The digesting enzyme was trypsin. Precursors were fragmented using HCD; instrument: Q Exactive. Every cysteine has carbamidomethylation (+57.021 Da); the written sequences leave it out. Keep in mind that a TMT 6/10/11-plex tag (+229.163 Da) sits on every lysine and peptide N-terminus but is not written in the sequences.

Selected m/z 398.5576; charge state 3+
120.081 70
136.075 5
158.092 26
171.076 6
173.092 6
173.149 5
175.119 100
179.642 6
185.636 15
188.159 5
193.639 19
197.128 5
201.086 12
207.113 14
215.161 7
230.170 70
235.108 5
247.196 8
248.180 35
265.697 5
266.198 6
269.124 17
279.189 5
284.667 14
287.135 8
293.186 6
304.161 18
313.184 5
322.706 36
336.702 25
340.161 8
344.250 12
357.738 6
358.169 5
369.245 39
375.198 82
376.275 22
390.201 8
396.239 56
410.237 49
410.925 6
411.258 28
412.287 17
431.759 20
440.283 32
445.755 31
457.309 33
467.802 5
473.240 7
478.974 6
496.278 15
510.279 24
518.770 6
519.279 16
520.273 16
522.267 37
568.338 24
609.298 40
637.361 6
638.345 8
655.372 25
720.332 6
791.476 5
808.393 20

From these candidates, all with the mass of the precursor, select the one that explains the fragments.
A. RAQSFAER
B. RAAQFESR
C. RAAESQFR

Select A (RAQSFAER). In terms of matched b and y ions, the counts are 13 for A, 5 for B and 5 for C.

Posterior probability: 99%
Interpreted peaks:
- 120.081: immonium F
- 158.092: y1-NH3
- 173.092: internal AE-CO
- 175.119: y1
- 193.639: b1^2
- 201.086: internal AE
- 207.113: internal SF-CO
- 230.170: whole tag
- 235.108: internal SF
- 287.135: y2-NH3
- 293.186: b3^2
- 304.161: y2
- 336.702: b4^2
- 358.169: y3-NH3
- 375.198: y3
- 410.237: b5^2
- 440.283: b2-NH3
- 445.755: b6^2
- 457.309: b2
- 510.279: b7^2
- 522.267: y4
- 568.338: b3-NH3
- 609.298: y5
- 655.372: b4-NH3
- 720.332: y6-NH3
- 808.393: y7